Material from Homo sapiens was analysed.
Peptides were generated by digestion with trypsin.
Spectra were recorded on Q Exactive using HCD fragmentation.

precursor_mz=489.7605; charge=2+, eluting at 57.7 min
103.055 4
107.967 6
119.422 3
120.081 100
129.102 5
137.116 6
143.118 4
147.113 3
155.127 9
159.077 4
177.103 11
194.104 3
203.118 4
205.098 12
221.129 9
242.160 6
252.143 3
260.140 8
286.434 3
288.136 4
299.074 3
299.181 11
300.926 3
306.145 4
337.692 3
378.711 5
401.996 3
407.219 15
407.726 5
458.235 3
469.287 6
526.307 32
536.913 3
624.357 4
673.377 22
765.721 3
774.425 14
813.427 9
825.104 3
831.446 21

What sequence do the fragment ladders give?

Given a precursor m/z of 489.7605 and a charge of 2+, the neutral mass equals 977.506 Da.

y ladder as read from the C-terminus, with water plus a proton (19.018) as the base:
y1 155.127: +136.109 = K(+8.01)
y2 242.160: +87.033 = S
y3 299.181: +57.021 = G
y5 469.287: +170.106 = a gap (could be A + V, or G + L/I, in either order)
y6 526.307: +57.020 = G
y7 673.377: +147.070 = F
y8 774.425: +101.048 = T
y9 831.446: +57.021 = G
Mass difference, last y ion to MH+: 147.07 = F

b ladder (N-terminus first), start = proton (1.007):
b2 205.098: +204.091 = a gap (could be F + G, in either order)
b3 306.145: +101.047 = T

These steps get as far as FGTFG<gap 170.106>GSK[Label:13C(6)15N(2)], leaving the gaps open.

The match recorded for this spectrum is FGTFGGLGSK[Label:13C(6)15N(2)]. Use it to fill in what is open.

170.106: GL, 170.106 by calculation
Calculated mass 977.506 Da; observed 977.506 Da.

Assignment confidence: 0.99
What each peak is: 120.081 [imm(F)]; 137.116 [y1-H2O]; 155.127 [y1]; 159.077 [internal GT]; 177.103 [a2]; 205.098 [b2]; 242.160 [y2]; 288.136 [b3-H2O]; 299.181 [y3]; 306.145 [b3]; 378.711 [y8-H2O++]; 407.219 [y9-H2O++]; 469.287 [y5]; 526.307 [y6]; 673.377 [y7]; 774.425 [y8]; 831.446 [y9]